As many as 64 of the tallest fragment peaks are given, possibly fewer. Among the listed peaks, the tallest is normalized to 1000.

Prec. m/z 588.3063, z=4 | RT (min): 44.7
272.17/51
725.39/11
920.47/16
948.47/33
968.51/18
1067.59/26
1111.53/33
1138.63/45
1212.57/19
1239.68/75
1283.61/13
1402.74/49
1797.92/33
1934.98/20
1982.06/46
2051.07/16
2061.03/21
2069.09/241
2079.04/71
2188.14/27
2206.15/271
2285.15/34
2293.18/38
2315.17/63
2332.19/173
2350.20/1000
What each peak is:
p 2350.20
y19 2206.15
y18 2069.09
y12 1239.68
b19 2079.04
y2 272.17
y13 1402.74
y17 1982.06
y11 1138.63
y20 2293.18
b8 948.47
b9 1111.53
y19-H2O 2188.14
y10 1067.59
b19-H2O 2061.03
b10 1212.57
a8 920.47
y18-H2O 2051.07
b11 1283.61
y7 725.39
Match: GSHSLRYFYTAVSRPGLGEPR (confident, 99%)
Modified residues: none; Chemical formula: C105H160N32O30; Mass error: -0.7 ppm; Intensity explained: 86%; Bond coverage: 10 of 20

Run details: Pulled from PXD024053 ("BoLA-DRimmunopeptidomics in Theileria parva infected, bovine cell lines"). The origin of the sample is Bos taurus. Cell lysis, BoLA-I depletion then BoLA-DR immunoaffinity capture (ILA-21), acid elution, RP-HPLC fractionation with odd/even pooling; nanoLC-MS/MS on PepMap C18, HCD top20 on Orbitrap Fusion Lumos or Q Exactive HF-X. Undigested sample; no protease applied.